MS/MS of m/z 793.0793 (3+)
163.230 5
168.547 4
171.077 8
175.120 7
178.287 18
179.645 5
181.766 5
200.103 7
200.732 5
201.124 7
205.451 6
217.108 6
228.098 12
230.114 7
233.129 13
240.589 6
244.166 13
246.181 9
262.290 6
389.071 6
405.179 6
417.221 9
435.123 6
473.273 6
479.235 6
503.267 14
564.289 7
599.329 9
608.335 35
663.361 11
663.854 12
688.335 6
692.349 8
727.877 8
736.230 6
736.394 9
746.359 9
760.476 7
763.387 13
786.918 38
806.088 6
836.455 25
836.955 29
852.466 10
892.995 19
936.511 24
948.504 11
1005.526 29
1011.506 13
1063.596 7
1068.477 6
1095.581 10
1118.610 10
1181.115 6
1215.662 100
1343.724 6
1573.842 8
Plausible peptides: {"STGPYSLVTQQPLGGKAQFGGQR": 0.99}
Calculated monoisotopic mass: 2376.2186 Da | Mass error: -1.1 ppm | Explained intensity: 68% | Bonds covered: 15 of 22 | Observed mass: 2376.216 Da
Annotation:
1215.662 → y12
786.918 → y15 2+
608.335 → y12 2+
1005.526 → y10
836.955 → y16 2+ M+1
836.455 → y16 2+
936.511 → y18 2+
892.995 → y17 2+
503.267 → y10 2+
763.387 → y7
228.098 → b3-H2O
663.854 → y13-NH3 2+
948.504 → y9
1118.610 → y11
736.394 → y14 2+
746.359 → y7-NH3
417.221 → y4
692.349 → y6
171.077 → b2-H2O
727.877 → y14-NH3 2+
230.114 → int(TQ)
201.124 → int(SL)
564.289 → y5
200.103 → int(AQ)
175.120 → y1
1343.724 → y13
688.335 → b7-H2O
405.179 → int(GPYS)

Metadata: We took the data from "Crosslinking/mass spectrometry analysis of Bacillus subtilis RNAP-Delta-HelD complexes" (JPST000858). Recorded for this sample: organism: Bacillus subtilis; material: purified RNA polymerase complex; genotype: RNAP from helD and rpoE (delta) deletion strain; treatment: none (RNAP alone); extract: unfractionated digest (10%). The proteins were cleaved with trypsin. Acquisition was done on Orbitrap Fusion Lumos.